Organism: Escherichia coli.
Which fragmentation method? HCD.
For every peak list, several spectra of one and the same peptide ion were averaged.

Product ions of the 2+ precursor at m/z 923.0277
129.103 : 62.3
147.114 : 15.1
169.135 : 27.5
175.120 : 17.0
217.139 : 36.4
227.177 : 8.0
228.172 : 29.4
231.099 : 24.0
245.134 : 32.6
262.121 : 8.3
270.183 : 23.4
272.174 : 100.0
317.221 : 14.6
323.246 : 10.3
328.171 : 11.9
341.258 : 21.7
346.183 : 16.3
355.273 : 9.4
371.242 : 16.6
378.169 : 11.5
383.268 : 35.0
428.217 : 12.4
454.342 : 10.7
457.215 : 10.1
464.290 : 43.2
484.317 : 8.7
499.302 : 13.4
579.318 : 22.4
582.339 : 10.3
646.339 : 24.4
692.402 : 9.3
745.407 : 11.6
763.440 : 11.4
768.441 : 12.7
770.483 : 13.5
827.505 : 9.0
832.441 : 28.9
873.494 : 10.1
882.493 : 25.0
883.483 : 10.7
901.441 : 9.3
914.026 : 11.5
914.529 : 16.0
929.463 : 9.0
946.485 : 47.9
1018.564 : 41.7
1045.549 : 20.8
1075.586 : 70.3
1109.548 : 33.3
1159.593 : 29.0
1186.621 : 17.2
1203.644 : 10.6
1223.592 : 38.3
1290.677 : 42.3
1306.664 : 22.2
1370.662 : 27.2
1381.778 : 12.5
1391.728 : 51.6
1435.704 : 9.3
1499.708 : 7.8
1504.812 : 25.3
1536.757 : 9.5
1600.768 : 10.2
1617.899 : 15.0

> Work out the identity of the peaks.
y(1)-H2O (129.10); y(1) (147.11); b(2) (228.17); y(3) (317.22); b(3)-H2O (323.25); b(3) (341.26); int(KLL) (355.27); b(4) (454.34); y(4) (464.29); y(5) (579.32); y(6) (692.40); y(7) (763.44); b(7) (770.48); b(8) (827.51); y(17)^2 (873.49); p-H2O^2 (914.03); p-NH3^2 (914.53); y(10) (1018.56); y(11) (1075.59); y(12)-NH3 (1186.62); y(12) (1203.64); y(13) (1290.68); b(14) (1381.78); y(14) (1391.73); y(15) (1504.81); y(16) (1617.90)

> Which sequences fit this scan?
VKLLTSQGPGTAIDFGLK, near certain, 99%

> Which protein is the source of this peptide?
Protein/nucleic acid deglycase 3 (yajL, Q46948), residues 150 to 167.

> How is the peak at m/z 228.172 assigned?
The annotation at m/z 228.172 is b(2), which stands for the first 2 residues (VK), charge 1+.

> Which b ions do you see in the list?
b2, b3, b4, b7, b8 and b14.